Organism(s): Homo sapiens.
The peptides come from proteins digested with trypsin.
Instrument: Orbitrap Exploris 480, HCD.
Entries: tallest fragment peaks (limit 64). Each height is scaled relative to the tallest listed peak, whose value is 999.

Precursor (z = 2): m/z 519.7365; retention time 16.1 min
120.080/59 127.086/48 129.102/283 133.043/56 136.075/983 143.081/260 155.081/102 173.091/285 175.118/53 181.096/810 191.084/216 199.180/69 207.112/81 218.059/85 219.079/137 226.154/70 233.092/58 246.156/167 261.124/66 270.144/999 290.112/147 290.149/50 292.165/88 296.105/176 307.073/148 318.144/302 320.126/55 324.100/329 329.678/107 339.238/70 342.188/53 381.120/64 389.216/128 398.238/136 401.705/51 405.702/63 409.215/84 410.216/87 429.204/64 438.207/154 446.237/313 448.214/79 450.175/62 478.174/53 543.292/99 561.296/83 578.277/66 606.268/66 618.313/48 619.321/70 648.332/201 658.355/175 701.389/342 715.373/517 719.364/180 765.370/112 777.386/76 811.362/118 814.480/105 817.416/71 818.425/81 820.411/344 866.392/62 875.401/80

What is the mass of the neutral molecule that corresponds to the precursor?
1037.458 Da, where the mass equals 2 times (m/z − 1.00728).

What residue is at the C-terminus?
Glycine, written G.

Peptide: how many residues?
Length: 9 residues.

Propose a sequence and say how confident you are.
YC(+57.02)GPYKPPG [99%]

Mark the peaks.
y3 270.144, imm Y 136.075, y7 715.373, b2 324.100, GPYK internal 446.237, GPY internal 318.144, y2 173.091, a2 296.105, y6 658.355, y8^2 438.207, y4 398.238, PYK internal 389.216, y6^2 329.678, y2-H2O 155.081, y5 561.296, y8 875.401, b3 381.120, a4 450.175, b7 866.392, imm C(cam) 133.043, b4 478.174

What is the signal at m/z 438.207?
The peak at m/z 438.207 comes from y8^2, that is, the last 8 residues (CGPYKPPG), charge 2+.

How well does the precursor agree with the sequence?
-5.4 ppm, based on a calculated m/z of 519.7393.